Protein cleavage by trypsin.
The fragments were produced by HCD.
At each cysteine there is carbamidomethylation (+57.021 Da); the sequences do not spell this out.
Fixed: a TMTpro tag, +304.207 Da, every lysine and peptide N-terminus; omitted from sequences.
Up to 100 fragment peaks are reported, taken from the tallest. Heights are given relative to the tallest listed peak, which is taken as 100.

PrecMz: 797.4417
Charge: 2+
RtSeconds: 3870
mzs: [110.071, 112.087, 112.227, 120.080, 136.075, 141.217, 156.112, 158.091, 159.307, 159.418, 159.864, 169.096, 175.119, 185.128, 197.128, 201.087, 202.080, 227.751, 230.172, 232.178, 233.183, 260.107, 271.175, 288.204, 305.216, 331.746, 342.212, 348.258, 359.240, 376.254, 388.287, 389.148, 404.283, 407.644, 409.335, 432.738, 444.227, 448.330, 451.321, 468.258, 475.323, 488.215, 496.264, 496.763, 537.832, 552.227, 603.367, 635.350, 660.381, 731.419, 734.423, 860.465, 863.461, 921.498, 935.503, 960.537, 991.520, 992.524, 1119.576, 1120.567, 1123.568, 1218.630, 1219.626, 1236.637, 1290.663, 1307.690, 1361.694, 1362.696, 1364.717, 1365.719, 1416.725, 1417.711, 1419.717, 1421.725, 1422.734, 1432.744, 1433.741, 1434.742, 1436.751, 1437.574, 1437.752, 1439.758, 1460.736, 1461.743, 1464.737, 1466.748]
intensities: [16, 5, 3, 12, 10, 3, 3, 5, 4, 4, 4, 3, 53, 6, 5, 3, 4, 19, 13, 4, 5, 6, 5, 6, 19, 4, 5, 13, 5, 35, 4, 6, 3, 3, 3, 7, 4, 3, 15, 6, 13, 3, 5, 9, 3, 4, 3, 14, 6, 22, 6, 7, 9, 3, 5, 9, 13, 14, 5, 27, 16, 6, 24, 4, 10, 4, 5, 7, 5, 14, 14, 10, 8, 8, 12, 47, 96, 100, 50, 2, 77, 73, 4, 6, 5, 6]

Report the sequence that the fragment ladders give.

The neutral mass calculated from the precursor m/z 797.4417 and charge 2+ is 1592.869 Da.

Reading from the C-terminal end, the y series starts at water plus a proton (19.018):
y1 175.119: +156.101 = R
y2 288.204: +113.085 = L/I
y3 359.240: +71.036 = A
y5 603.367: +244.127 = tentatively F + P, or L/I + M, order unknown
y6 660.381: +57.014 = G
y7 731.419: +71.038 = A
y8 860.465: +129.046 = E
y10 1119.576: +259.111 = tentatively C(+57.02) + V, or M + Q, order unknown
y11 1218.630: +99.054 = V
From: last y ion; to: whole peptide (MH+); difference: 375.25 = A with the terminal +304.21

With a proton (1.007) as the starting point, the b ladder from the N-terminus reads:
b1 376.254: +375.247 = A with the terminal +304.21
b2 475.323: +99.069 = V
b3 635.350: +160.027 = C(+57.02)
b4 734.423: +99.073 = V
b5 863.461: +129.038 = E
b? 991.520: +128.059 = tentatively Q, or A + G, order unknown

Combined: AVCVEAG{244.127}ALR. These steps give only the mass of each gap. Leu and Ile weigh the same, so both are written L.

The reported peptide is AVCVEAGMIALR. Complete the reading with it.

MI weighs 244.125, for the gap of 244.127.
Whole peptide: calculated 1592.870 Da, measured 1592.869.

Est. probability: 0.99
Peak labels: 175.12 [y1] | 288.20 [y2] | 359.24 [y3] | 603.37 [y5] | 660.38 [y6] | 731.42 [y7] | 860.47 [y8] | 1119.58 [y10] | 1218.63 [y11] | 376.25 [b1] | 475.32 [b2] | 635.35 [b3] | 734.42 [b4] | 863.46 [b5] | 991.52 [b7] | 158.09 [y1-NH3] | 271.18 [y2-NH3] | 342.21 [y3-NH3] | 348.26 [a1] | 260.11 [int AGM] | 389.15 [int CVE] | 488.22 [int VCVE] | 112.09 [immonium R-NH3] | 305.22 [tag ion] | 992.52 [b7 iso1]